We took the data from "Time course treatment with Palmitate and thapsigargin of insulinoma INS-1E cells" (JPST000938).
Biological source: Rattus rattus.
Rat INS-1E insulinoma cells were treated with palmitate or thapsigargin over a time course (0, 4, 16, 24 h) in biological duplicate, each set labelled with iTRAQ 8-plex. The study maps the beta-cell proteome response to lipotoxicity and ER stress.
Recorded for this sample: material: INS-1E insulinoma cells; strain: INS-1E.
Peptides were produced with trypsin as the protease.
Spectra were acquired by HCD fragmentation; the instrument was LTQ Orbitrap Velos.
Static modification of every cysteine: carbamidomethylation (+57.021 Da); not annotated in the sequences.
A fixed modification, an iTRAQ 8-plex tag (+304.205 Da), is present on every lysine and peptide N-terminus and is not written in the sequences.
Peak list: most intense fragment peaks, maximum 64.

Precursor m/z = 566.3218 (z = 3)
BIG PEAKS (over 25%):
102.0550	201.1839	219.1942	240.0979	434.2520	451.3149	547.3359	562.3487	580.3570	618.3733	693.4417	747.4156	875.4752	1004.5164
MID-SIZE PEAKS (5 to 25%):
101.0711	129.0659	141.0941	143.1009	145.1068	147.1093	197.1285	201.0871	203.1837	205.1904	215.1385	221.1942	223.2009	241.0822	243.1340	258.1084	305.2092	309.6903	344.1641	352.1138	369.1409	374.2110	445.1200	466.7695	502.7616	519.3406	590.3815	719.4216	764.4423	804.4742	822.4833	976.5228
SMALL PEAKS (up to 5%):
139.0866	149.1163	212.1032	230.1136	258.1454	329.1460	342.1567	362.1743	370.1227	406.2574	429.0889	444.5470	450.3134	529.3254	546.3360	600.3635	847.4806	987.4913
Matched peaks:
mz,ion
618.3733,b3
547.3359,b2
451.3149,y1
434.2520,b1
580.3570,y2
747.4156,b4
1004.5164,b6
875.4752,b5
693.4417,y3
102.0550,immonium E
240.0979,int EQ-H2O
562.3487,y2-H2O
258.1084,int EQ
201.0871,int AE
822.4833,y4
215.1385,int EL-CO
519.3406,a2
101.0711,immonium Q
305.2092,tag ion
719.4216,a4
590.3815,a3
243.1340,int EL
976.5228,a6
466.7695,y5-H2O++
804.4742,y4-H2O
406.2574,a1
987.4913,b6-NH3
329.1460,int AEQ
847.4806,a5
600.3635,b3-H2O
230.1136,int EQ-CO
529.3254,b2-H2O
Best hit: ELAEQELEK
Posterior probability: 0.99
Other candidates: none in contention
Elemental formula: C60[13C]14H125N17[15N]2O25
Theoretical neutral mass: 1695.9504 Da
Error: -4.0 ppm
Share of listed intensity explained: 76%
Bond coverage: 8 of 8
Source protein: Plectin (Plec, P30427)
Protein positions: 1828-1836
Residues the ladder does not order: none